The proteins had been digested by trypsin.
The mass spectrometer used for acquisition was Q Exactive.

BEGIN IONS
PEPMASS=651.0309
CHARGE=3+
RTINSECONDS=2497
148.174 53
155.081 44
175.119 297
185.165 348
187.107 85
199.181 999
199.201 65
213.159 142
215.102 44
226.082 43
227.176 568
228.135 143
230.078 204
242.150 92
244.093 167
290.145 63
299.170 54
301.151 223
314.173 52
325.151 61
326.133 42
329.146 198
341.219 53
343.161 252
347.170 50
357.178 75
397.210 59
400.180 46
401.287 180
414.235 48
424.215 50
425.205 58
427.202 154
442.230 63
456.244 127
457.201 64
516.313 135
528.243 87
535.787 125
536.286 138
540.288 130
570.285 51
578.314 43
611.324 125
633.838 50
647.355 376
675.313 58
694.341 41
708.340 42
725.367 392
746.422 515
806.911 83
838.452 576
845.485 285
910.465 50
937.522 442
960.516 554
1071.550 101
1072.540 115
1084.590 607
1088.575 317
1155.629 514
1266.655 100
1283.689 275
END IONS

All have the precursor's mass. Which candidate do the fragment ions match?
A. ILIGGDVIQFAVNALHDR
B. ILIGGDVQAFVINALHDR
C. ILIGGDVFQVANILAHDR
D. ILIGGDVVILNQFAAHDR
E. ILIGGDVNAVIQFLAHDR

The answer is ILIGGDVQAFVINALHDR, option B. Matching the b and y ions to the spectrum gives 8 for A, 13 for B, 7 for C, 6 for D and 6 for E.

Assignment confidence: confident, 99%
Fragment annotation:
mz,ion
175.119,y1
185.165,int. VI-CO
187.107,int. DV-CO
199.181,a2
213.159,int. VI
215.102,int. DV
227.176,b2
228.135,int. VQ
230.078,int. GGD
290.145,y2
299.170,int. VQA
329.146,int. GGDV
341.219,int. LIGG
343.161,int. DVQ
347.170,int. QAF
400.180,int. GDVQ
427.202,y3
540.288,y4
578.314,y10++
611.324,y5
633.838,y11-NH3++
708.340,y6-NH3
725.367,y6
838.452,y7
937.522,y8
1084.590,y9
1155.629,y10
1266.655,y11-NH3
1283.689,y11